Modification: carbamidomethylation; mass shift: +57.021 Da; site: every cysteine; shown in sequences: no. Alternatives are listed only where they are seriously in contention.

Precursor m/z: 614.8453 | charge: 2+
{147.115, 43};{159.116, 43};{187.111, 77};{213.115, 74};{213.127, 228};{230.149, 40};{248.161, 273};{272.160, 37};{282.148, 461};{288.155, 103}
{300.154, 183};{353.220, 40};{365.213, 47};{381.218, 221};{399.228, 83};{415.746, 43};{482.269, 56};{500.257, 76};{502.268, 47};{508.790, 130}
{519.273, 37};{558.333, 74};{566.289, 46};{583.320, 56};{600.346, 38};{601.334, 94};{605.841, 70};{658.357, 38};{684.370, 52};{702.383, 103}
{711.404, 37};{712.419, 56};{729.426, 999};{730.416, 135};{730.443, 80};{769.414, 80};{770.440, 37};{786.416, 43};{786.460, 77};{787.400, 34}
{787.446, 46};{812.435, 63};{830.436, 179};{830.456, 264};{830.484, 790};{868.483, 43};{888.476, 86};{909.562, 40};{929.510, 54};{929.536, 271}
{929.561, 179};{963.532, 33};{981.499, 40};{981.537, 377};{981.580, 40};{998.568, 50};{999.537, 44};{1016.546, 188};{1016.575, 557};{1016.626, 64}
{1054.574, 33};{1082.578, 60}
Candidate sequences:
  [Acetyl]-AVSVTPIRDTK (99%)
Molecular formula: C53H93N15O18
Monoisotopic mass: 1227.6823 Da
Explained intensity: 68%
Cleavages seen: 7 of 10
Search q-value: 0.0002
Species: Homo sapiens
Residues whose order the peaks leave open: P6-D9
Annotation: 729.43 -> y6, 830.48 -> y7, 1016.58 -> y9, 282.15 -> b3-H2O, 981.54 -> b9, 248.16 -> y2, 929.54 -> y8, 213.13 -> b2, 381.22 -> b4-H2O, 300.15 -> b3, 508.79 -> y9++, 288.16 -> SVT internal, 399.23 -> b4, 558.33 -> y10++, 605.84 -> precursor-H2O++, 1082.58 -> b10, 482.27 -> b5-H2O, 583.32 -> PIRDT internal, 998.57 -> y9-H2O, 502.27 -> y4-NH3, 365.21 -> y6++, 999.54 -> y9-NH3, 147.12 -> y1, 415.75 -> y7++, 230.15 -> y2-H2O, 272.16 -> a3, 711.40 -> y6-H2O, 963.53 -> b9-H2O

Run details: The sample was sourced from Homo sapiens. The peptides result from digestion with trypsin. The measurements were made on TripleTOF 5600.